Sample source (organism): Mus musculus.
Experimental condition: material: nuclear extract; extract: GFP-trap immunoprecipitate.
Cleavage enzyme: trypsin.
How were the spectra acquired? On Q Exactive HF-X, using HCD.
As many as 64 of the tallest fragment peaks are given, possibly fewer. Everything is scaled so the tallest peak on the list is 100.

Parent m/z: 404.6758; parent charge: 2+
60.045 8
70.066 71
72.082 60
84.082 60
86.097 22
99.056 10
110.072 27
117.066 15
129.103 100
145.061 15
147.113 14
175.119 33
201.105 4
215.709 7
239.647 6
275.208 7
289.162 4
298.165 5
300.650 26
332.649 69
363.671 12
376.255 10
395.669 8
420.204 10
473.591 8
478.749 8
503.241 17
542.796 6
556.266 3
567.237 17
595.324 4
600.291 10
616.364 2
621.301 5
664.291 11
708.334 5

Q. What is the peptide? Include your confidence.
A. GSPM[Oxidation]MNR
Posterior probability: 95%

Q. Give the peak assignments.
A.
mz,ion
175.119,y1
289.162,y2
420.204,y3
567.237,y4
664.291,y5
332.649,y5²⁺
145.061,b2
503.241,y4-CH4SO
600.291,y5-CH4SO
300.650,y5-CH4SO²⁺
117.066,a2
395.669,prec-H2O²⁺
60.045,S immonium
70.066,P immonium

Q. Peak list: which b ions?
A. b2.

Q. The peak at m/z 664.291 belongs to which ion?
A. That peak, m/z 664.291, is y5: the last 5 residues (PMMNR), charge 1+.